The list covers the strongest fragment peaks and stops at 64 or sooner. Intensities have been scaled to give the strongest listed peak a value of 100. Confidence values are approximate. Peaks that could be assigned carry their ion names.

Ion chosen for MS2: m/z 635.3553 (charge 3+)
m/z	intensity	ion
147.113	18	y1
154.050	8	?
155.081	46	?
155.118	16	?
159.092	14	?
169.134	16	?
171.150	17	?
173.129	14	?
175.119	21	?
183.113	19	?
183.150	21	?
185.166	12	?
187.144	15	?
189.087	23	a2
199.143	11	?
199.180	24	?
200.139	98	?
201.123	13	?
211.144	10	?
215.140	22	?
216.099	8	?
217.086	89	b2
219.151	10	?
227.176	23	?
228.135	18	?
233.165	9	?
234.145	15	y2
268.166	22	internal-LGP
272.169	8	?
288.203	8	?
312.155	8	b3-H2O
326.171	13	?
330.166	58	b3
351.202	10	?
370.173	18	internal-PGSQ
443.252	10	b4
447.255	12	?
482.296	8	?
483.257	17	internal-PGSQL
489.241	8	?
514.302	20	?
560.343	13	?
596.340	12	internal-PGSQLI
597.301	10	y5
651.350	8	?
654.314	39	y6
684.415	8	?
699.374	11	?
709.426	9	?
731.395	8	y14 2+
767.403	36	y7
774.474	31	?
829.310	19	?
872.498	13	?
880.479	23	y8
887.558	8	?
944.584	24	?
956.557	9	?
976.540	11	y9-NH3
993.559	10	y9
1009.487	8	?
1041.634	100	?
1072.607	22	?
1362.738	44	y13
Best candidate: SELLVPGSQLILGPHESK (confidence 0.99)
Bonds covered: 11 of 17
Protein: Ribonucleases P/MRP protein subunit POP1 (POP1, Q99575)
Neutral mass: 1903.044 Da

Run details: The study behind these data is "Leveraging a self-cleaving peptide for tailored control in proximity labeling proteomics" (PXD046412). Biological source: Homo sapiens. enzyme=trypsin. Acquired on Q Exactive HF. Where isotope peaks gave a fragment's charge, it was converted to its singly charged m/z.